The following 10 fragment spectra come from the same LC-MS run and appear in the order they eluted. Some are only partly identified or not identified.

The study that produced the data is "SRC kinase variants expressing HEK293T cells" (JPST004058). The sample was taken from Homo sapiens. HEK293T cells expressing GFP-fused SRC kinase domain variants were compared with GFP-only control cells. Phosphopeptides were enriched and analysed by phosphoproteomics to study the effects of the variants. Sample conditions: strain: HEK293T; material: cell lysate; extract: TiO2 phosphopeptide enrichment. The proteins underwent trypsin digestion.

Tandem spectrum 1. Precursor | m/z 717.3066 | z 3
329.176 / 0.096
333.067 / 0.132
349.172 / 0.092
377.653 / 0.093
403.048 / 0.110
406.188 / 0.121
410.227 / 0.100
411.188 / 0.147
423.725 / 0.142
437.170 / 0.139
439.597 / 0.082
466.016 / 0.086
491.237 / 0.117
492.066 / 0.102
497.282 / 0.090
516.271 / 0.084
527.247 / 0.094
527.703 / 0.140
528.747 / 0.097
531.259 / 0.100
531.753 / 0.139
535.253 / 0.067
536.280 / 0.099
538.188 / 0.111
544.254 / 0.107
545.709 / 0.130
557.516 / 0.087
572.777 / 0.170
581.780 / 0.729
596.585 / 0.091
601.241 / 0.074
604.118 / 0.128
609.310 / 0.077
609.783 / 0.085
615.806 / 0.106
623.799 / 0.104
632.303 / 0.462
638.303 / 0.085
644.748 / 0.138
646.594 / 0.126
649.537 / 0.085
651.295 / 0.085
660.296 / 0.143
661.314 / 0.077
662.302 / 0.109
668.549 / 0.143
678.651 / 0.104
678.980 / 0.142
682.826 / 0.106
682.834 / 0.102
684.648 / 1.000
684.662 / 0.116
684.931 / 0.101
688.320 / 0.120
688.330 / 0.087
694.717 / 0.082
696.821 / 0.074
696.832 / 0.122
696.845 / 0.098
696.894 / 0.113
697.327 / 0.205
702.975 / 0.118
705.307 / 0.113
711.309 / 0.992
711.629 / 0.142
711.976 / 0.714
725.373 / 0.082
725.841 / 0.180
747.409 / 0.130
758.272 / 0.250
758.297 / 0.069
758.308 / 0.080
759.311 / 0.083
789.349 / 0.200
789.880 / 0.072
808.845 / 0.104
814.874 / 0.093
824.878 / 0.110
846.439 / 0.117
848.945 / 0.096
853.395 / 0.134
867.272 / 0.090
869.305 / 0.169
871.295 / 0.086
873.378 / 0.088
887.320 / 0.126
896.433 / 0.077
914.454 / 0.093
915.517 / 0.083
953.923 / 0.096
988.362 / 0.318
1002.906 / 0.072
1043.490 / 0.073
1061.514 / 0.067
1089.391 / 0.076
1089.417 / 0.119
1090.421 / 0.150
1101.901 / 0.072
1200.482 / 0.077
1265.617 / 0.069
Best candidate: KKEESTAASETTEGS(+79.97)QGDSK
Probability: 80%
Other candidates: KKEESTAASETTEGSQGDS(+79.97)K (10%)
Assigned peaks under the best match: 684.648 is parent-H3PO4^3+ | 711.309 is parent-H2O^3+ | 581.780 is b11^2+ | 632.303 is b12^2+ | 988.362 is y9 | 758.272 is y7 | 697.327 is b13^2+ 13C | 789.349 is y8-H3PO4 | 572.777 is b11-H2O^2+ | 869.305 is y8-H2O | 1090.421 is y10 13C | 660.296 is y7-H3PO4 | 711.629 is parent-NH3^3+ | 887.320 is y8 | 696.832 is b13^2+ | 406.188 is y4 | 688.320 is b13-NH3^2+ | 1089.417 is y10 | 623.799 is b12-NH3^2+ | 808.845 is b15^2+ | 531.259 is b10^2+ | 914.454 is b9-H2O | 349.172 is y3 | 1043.490 is b10-H2O | 1002.906 is y19-NH3^2+ | 1061.514 is b10

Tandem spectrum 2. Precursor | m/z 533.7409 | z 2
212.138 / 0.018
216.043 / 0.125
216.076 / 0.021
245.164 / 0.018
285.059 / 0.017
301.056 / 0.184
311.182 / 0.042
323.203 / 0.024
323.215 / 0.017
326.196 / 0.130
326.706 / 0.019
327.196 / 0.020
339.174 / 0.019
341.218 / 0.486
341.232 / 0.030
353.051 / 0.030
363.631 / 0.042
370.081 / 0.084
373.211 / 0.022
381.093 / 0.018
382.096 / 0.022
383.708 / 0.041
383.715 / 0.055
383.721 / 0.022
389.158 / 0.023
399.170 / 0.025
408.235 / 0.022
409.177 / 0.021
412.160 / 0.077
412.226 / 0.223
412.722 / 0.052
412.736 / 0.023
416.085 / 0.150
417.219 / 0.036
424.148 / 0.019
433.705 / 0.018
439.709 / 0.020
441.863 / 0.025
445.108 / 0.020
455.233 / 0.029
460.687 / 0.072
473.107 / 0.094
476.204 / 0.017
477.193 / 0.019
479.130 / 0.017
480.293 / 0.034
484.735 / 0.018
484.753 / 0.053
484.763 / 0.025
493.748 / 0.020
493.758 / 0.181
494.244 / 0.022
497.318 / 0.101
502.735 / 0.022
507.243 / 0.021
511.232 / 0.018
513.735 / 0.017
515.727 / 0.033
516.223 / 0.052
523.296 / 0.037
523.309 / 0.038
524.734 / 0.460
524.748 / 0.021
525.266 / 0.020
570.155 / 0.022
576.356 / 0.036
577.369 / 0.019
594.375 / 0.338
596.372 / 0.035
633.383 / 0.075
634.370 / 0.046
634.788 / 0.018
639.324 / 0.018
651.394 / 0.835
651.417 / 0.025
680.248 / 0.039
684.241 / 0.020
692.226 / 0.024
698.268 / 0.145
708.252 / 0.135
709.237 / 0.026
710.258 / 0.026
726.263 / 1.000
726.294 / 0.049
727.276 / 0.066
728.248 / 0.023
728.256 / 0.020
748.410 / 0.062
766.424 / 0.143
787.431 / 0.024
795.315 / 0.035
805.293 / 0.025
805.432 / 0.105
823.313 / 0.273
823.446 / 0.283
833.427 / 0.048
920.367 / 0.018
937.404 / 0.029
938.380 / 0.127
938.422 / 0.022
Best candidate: Y(+79.97)GDGPRPPK
Probability: 99%
Assigned peaks: 726.263 is b6 | 651.394 is y6 | 341.218 is y3 | 524.734 is parent-H2O^2+ | 594.375 is y5 | 823.446 is y8 | 823.313 is b7 | 412.226 is y8^2+ | 301.056 is b2 | 416.085 is b3 | 698.268 is a6 | 766.424 is y7 | 708.252 is b6-H2O | 326.196 is y6^2+ | 216.043 is a1 | 805.432 is y8-H2O | 497.318 is y4 | 473.107 is b4 | 412.160 is b7^2+ | 460.687 is b8^2+ | 748.410 is y7-H2O | 383.715 is y7^2+ | 484.753 is parent-H3PO4^2+ | 634.370 is y6-NH3 | 311.182 is GPR internal | 363.631 is b6^2+ | 795.315 is a7 | 480.293 is y4-NH3 | 709.237 is b6-NH3 | 805.293 is b7-H2O | 570.155 is b5 | 408.235 is GPRP internal | 920.367 is b8

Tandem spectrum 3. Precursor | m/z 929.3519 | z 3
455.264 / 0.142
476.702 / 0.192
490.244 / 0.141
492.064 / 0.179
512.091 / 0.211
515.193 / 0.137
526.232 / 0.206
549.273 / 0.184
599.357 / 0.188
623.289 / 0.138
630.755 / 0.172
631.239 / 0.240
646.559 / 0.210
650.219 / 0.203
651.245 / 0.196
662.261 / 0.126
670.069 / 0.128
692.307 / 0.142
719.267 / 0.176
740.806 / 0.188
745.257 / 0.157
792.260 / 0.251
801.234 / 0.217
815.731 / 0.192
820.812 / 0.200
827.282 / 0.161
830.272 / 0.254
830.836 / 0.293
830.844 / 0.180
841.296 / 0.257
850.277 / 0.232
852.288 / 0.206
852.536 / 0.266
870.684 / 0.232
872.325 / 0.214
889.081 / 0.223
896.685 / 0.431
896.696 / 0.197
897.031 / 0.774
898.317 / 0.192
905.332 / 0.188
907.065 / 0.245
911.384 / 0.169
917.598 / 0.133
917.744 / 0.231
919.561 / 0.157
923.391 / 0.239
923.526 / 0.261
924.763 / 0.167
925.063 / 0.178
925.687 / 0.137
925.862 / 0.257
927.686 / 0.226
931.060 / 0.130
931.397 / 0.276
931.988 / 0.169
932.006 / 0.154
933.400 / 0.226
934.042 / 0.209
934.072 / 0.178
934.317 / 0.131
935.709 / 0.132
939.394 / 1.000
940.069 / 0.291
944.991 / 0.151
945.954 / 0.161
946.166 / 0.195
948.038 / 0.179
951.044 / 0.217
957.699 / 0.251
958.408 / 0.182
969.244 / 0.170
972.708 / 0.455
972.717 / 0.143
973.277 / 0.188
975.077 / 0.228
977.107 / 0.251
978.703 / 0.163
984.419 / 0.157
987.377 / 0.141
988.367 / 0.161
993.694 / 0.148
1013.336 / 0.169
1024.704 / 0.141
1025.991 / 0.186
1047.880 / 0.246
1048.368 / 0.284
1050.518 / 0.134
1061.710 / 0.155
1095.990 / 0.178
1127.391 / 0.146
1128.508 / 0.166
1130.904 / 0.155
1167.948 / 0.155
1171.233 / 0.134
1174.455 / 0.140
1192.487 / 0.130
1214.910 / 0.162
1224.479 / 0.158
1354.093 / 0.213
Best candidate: SSDVHSSGSSDAHMDAS(+79.97)GPSDSDMPSR
Probability: 20%
Other candidates: SSDVHS(+79.97)SGSSDAHMDASGPSDSDMPSR (10%); S(+79.97)SDVHSSGSSDAHMDASGPSDSDMPSR (5%); SSDVHSS(+79.97)GSSDAHMDASGPSDSDMPSR (5%)
Assigned peaks under the best match: 896.685 is parent-H3PO4^3+ | 1047.880 is b21^2+ | 526.232 is b5 | 820.812 is b17-H3PO4^2+ | 898.317 is b18^2+ | 1130.904 is y22^2+ | 692.307 is y6 | 490.244 is y4

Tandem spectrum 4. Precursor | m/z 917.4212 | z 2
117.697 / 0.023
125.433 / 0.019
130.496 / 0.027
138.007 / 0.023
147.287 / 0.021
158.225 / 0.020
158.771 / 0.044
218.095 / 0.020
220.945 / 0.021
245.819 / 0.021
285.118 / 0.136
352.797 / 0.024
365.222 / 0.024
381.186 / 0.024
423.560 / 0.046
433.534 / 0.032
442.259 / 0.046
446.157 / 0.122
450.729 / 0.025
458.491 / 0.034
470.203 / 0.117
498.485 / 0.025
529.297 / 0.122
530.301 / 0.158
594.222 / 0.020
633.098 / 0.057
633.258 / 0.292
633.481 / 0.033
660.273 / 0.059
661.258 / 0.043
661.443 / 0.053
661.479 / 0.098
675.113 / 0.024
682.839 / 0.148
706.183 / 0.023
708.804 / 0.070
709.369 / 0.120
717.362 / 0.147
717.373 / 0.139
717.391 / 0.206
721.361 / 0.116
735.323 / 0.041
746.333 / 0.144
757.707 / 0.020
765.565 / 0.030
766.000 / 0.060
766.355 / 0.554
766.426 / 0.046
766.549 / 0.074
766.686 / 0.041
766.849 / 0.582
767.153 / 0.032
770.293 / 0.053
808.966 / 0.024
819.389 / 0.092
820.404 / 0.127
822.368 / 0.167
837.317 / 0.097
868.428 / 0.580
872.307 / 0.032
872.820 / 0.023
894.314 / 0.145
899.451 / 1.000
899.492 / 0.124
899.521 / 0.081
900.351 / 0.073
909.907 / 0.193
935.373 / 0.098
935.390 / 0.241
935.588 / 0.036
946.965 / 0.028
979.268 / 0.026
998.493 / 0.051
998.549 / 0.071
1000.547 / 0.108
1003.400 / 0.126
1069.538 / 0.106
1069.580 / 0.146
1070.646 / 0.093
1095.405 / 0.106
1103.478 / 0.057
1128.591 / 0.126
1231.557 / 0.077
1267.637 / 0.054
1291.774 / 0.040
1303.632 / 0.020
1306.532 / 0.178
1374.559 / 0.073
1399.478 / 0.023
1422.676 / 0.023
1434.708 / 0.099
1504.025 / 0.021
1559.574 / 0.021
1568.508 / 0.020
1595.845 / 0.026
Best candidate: SSQPS(+79.97)PTAVPASDSPPTK
Probability: 90%
Assigned peaks: 899.451 is y9 | 868.428 is parent-H3PO4^2+ | 766.355 is y15^2+ | 935.390 is b9 | 717.362 is y15-H3PO4^2+ | 285.118 is b3-H2O | 529.297 is y5 | 1069.538 is y11 | 1374.559 is b14-H2O | 1103.478 is b11 | 1267.637 is y13 | 442.259 is y4

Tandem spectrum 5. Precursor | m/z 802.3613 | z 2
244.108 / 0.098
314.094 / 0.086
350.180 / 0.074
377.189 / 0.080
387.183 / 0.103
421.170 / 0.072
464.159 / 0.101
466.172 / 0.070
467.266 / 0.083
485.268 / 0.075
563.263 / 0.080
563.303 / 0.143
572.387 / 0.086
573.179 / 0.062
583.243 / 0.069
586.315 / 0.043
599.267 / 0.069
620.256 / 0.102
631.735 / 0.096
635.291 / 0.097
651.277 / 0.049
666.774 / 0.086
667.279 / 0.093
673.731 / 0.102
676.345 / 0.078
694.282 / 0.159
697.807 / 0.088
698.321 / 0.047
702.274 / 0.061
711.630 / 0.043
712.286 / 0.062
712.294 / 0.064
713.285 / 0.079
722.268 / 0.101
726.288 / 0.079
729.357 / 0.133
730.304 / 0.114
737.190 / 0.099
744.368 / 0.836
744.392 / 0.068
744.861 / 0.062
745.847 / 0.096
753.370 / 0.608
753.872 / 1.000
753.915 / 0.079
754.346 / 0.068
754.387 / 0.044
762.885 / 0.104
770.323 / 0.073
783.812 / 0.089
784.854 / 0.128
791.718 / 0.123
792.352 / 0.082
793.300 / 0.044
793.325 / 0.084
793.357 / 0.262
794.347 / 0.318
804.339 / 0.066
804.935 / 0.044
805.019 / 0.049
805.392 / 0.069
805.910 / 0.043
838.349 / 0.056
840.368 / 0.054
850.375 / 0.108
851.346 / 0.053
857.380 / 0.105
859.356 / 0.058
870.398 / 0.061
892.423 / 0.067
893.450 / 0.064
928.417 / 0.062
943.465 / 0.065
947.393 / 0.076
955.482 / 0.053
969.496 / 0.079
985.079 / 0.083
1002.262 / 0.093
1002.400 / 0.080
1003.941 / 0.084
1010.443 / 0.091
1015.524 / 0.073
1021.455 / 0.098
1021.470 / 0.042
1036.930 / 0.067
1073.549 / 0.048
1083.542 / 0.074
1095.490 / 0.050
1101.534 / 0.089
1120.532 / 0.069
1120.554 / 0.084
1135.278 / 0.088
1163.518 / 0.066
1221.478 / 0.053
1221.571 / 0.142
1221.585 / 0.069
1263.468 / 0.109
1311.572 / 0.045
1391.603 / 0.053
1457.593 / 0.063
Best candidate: KS(+79.97)STVESEIASEEK
Probability: 65%
Other candidates: KSS(+79.97)TVESEIASEEK (30%); KSST(+79.97)VESEIASEEK (5%)
Assigned peaks under the best match: 753.872 is parent-H3PO4^2+ 13C | 753.370 is parent-H3PO4^2+ | 793.357 is parent-H2O^2+ | 694.282 is b6-H2O | 387.183 is y3-H2O | 1101.534 is b11-H3PO4 | 563.263 is y5 | 676.345 is y6 | 485.268 is b5-H3PO4 | 466.172 is b4-H2O | 805.392 is y7 | 1221.585 is y11 | 583.243 is b5 | 1120.532 is y10 | 892.423 is y8 | 943.465 is b9-H3PO4 | 712.294 is b6 | 1457.593 is b13 | 1021.470 is y9

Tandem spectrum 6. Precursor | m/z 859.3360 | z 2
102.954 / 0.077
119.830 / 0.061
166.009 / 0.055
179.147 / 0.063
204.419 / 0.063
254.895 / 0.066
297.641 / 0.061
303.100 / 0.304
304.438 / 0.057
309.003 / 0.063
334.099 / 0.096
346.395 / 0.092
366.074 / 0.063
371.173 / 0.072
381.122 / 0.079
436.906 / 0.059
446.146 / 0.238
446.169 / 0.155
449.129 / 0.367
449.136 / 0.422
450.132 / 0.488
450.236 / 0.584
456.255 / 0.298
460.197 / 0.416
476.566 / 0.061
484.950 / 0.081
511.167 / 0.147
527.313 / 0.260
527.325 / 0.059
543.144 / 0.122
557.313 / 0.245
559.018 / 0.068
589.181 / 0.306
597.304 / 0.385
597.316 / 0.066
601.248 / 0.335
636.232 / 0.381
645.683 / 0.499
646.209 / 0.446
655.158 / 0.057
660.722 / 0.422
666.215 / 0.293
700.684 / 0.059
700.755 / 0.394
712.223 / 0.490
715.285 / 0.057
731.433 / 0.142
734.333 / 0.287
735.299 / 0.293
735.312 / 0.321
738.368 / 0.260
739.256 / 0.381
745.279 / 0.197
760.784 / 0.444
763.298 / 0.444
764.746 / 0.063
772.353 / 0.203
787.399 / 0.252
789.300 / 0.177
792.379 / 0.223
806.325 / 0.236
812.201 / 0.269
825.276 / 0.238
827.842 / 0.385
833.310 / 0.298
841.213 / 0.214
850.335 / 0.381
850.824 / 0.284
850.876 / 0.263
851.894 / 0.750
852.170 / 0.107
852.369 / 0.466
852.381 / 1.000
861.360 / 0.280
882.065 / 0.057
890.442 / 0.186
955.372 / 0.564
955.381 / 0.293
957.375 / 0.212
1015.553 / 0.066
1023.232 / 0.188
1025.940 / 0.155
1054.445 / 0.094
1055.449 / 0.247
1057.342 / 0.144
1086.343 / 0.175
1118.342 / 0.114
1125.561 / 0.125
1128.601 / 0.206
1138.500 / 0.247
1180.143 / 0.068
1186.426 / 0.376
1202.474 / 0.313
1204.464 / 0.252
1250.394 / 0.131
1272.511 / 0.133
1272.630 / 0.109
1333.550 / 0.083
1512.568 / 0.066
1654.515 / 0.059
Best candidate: SQDDAM(+15.99)VDY(+79.97)FFQR
Probability: 90%
Assigned peaks: 955.372 is y6 | 646.209 is b6-H2O | 763.298 is b7 | 850.335 is parent-H2O^2+ | 601.248 is y8^2+ | 735.299 is a7 | 850.824 is parent-NH3^2+ | 446.146 is b4 | 745.279 is b7-H2O | 1272.511 is y9 | 1250.394 is b10-H2O | 1054.445 is y7 | 597.316 is y4

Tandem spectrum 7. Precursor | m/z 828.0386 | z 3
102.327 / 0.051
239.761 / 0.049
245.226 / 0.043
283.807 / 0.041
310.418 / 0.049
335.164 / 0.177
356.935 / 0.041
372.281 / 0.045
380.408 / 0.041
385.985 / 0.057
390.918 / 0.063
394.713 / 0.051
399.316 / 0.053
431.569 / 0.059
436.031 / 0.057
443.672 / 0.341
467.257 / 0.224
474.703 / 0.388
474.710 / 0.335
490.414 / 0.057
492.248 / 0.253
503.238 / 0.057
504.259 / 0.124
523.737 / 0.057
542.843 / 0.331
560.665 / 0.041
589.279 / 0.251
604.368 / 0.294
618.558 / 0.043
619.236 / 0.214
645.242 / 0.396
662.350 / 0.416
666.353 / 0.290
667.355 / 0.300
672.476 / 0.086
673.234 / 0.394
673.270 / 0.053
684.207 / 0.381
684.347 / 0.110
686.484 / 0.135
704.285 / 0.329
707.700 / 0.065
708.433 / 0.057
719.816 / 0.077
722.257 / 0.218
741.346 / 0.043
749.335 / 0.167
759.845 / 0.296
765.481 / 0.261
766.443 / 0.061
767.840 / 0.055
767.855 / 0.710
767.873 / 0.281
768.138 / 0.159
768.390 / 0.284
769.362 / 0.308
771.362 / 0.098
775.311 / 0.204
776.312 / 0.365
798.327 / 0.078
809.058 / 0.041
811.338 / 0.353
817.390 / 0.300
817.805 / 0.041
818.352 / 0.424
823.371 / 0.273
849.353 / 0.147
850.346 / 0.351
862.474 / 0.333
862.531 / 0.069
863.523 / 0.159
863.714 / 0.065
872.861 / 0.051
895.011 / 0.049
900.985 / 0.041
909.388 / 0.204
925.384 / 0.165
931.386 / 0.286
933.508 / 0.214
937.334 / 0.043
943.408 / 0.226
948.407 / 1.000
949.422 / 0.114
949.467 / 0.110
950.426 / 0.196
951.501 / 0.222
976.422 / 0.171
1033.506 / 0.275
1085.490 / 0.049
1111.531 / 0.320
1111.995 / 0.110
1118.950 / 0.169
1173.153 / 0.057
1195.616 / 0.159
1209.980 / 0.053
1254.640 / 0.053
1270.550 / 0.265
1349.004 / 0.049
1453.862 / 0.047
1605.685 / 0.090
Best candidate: C(+57.02)TTDENKVPY(+79.97)FNAPVYLENK
Probability: 90%
Assigned peaks: 948.407 is b8 | 767.855 is y12^2+ | 850.346 is b14-H2O^2+ | 474.710 is b8^2+ | 862.474 is y7 | 817.390 is y13^2+ | 666.353 is y5 | 931.386 is b8-NH3 | 467.257 is y8^2+ | 933.508 is y8 | 775.311 is b12^2+ | 849.353 is b7

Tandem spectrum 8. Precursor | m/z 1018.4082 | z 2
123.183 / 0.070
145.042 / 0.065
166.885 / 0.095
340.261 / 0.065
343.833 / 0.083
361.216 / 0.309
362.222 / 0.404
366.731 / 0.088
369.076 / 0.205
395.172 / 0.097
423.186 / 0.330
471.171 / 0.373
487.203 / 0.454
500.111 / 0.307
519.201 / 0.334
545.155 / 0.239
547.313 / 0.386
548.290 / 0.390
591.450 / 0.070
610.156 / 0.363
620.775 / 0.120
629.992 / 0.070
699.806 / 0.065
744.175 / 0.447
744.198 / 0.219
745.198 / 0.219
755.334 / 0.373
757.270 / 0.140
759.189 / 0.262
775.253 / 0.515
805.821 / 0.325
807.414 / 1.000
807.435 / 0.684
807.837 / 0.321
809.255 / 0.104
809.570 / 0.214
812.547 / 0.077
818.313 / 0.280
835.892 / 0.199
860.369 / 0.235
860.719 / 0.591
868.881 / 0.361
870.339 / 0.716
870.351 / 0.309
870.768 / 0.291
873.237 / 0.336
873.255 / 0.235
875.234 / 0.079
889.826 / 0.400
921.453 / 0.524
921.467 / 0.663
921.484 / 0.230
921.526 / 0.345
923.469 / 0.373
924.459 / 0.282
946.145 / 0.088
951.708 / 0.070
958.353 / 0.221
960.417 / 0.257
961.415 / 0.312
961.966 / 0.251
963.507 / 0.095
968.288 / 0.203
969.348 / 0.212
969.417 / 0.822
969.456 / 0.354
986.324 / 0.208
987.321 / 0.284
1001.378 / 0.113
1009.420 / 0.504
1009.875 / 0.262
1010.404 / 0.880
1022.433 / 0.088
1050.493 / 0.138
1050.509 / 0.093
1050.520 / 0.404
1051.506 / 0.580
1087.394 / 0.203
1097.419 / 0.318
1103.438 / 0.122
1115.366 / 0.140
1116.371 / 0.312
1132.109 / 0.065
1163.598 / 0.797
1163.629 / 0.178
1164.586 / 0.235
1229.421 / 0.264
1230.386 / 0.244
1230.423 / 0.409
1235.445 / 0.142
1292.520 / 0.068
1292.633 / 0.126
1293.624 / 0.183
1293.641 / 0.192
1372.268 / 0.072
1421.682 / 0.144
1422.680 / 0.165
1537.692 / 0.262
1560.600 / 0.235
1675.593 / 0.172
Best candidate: NSS(+79.97)MDEEIENPYWSVR
Probability: 60%
Other candidates: NS(+79.97)SMDEEIENPYWSVR (35%)
Assigned peaks under the best match: 807.414 is y6 | 969.417 is parent-H3PO4^2+ | 1163.598 is y9 | 921.453 is y7 | 775.253 is b7-H3PO4 | 1009.420 is parent-H2O^2+ | 487.203 is DEEI internal | 868.881 is y14-H3PO4^2+ | 873.237 is b7 | 361.216 is y3 | 1229.421 is b10 | 744.198 is b6 | 986.324 is b8 | 369.076 is b3 | 968.288 is b8-H2O | 1293.641 is y10 13C | 1675.593 is b13 | 1422.680 is y11 13C | 1421.682 is y11 | 1115.366 is b9 | 1050.493 is y8 | 1292.633 is y10

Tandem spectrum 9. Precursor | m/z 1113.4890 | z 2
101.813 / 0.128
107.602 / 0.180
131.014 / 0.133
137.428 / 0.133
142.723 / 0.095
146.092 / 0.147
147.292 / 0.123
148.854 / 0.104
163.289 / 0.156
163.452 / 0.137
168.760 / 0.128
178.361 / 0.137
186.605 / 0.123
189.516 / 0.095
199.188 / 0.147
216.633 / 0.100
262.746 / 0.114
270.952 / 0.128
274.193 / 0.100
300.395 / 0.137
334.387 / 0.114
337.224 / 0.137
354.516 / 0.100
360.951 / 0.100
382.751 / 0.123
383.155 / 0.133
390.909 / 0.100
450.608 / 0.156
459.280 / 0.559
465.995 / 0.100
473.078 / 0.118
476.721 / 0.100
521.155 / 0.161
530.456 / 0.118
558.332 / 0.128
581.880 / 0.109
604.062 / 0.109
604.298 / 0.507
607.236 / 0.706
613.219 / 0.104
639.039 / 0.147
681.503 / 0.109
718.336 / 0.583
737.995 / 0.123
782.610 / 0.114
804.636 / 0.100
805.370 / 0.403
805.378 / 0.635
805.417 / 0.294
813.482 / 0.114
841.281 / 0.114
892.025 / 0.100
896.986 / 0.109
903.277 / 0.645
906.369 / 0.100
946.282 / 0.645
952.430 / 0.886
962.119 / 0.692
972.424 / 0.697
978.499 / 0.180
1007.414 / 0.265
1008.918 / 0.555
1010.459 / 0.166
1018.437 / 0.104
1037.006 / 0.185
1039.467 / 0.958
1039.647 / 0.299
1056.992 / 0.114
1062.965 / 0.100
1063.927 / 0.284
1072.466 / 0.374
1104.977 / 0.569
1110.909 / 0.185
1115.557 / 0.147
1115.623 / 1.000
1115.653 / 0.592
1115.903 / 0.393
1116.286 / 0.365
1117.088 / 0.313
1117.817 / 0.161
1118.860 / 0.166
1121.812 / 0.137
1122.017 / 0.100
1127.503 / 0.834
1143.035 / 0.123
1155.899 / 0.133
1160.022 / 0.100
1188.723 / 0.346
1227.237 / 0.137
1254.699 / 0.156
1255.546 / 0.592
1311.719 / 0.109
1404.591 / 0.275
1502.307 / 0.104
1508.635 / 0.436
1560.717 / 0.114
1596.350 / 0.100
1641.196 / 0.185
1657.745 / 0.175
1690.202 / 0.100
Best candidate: IVSWLEY(+79.97)ESSFSNEEAQK
Probability: 75%
Other candidates: IVS(+79.97)WLEYESSFSNEEAQK (10%)
Assigned peaks under the best match: 1039.467 is y9 | 952.430 is y8 | 1255.546 is y11 | 718.336 is y6 | 1104.977 is parent-NH3^2+ | 604.298 is y5 | 1508.635 is b12 | 805.370 is y7 | 1007.414 is y16^2+

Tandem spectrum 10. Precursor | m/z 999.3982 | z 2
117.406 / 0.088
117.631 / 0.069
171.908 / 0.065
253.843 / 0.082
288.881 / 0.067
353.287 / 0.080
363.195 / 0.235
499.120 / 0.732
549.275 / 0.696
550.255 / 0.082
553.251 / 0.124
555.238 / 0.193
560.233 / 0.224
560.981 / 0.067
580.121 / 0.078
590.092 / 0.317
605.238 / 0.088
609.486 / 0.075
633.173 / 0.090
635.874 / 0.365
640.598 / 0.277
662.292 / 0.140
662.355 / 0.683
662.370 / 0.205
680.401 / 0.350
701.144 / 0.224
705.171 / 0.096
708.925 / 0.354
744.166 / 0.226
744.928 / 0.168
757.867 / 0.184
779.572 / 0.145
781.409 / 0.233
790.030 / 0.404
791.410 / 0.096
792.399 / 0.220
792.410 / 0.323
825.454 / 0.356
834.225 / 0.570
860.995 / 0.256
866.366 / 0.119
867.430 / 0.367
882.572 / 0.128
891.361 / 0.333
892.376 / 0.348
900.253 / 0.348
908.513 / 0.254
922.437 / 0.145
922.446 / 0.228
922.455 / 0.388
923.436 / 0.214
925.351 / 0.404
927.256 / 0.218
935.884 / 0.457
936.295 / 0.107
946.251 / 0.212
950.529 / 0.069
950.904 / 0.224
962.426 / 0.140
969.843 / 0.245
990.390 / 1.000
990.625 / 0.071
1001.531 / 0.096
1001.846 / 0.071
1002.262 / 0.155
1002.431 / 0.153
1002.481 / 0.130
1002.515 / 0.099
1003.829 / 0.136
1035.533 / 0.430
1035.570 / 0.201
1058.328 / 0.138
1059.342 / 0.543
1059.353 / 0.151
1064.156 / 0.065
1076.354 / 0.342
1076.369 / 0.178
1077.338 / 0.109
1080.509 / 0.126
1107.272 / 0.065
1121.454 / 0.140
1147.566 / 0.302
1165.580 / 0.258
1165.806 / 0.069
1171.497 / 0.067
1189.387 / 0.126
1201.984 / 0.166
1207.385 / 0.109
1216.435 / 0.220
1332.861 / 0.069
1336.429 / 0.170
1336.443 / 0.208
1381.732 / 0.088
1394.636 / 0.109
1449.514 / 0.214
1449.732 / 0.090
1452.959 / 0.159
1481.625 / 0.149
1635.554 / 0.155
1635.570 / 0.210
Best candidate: ESGY(+79.97)SDDEIMELWSTR
Probability: 99%
Assigned peaks: 990.390 is parent-H2O^2+ | 499.120 is b4-H2O | 549.275 is y4 | 662.355 is y5 | 834.225 is b7 | 1035.533 is y8 | 1076.354 is b9 | 891.361 is y14^2+ | 1147.566 is y9-NH3 | 363.195 is y3 | 922.446 is y7 | 1449.514 is b12 | 1635.570 is b13 | 1336.429 is b11 | 1058.328 is b9-H2O | 1189.387 is b10-H2O | 1207.385 is b10 | 1394.636 is y11 | 791.410 is y6